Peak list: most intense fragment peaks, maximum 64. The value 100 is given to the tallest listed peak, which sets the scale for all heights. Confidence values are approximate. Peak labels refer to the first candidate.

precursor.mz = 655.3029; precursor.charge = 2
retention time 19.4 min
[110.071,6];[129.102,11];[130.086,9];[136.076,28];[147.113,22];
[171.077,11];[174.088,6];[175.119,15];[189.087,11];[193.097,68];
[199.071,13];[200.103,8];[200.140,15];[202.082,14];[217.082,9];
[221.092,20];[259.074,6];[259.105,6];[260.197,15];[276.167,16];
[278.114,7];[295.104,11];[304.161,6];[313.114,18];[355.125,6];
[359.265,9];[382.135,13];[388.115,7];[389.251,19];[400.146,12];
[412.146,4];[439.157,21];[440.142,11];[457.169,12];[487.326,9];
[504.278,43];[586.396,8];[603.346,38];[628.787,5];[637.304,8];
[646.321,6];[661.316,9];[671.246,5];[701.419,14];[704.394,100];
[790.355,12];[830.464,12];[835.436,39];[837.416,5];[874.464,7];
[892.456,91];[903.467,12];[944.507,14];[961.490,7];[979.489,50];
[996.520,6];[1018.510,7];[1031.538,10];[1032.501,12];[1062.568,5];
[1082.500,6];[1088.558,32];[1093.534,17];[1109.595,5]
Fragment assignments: 175.119 is y1+ +R | 276.167 is y2+ +T | 389.251 is y3+ +I | 504.278 is y4+ +D | 603.346 is y5+ +V | 704.394 is y6+ +T | 835.436 is y7+ +M | 892.456 is y8+ +G | 979.489 is y9+ +S | 1093.534 is y10+ +N | 217.082 is b2+ +ES | 199.071 is b2-H2O+ | 313.114 is b3-H2O+ | 400.146 is b4-H2O+ | 457.169 is b5-H2O+ | 189.087 is a2+ | 174.088 is internal-SN-CO | 202.082 is internal-SN | 259.105 is internal-NSG
Top hit: ESNSGMTVDITR
Confidence: probable, 90%
Mods: none; Theoretical neutral mass: 1308.5980 Da; Precursor mass error: -5.1 ppm; Precursor neutral mass: 1308.591 Da

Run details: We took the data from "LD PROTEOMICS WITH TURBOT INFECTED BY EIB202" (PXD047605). The sample comes from Scophthalmus maximus. Protease used: trypsin. Precursors were fragmented using HCD; instrument: Q Exactive HF.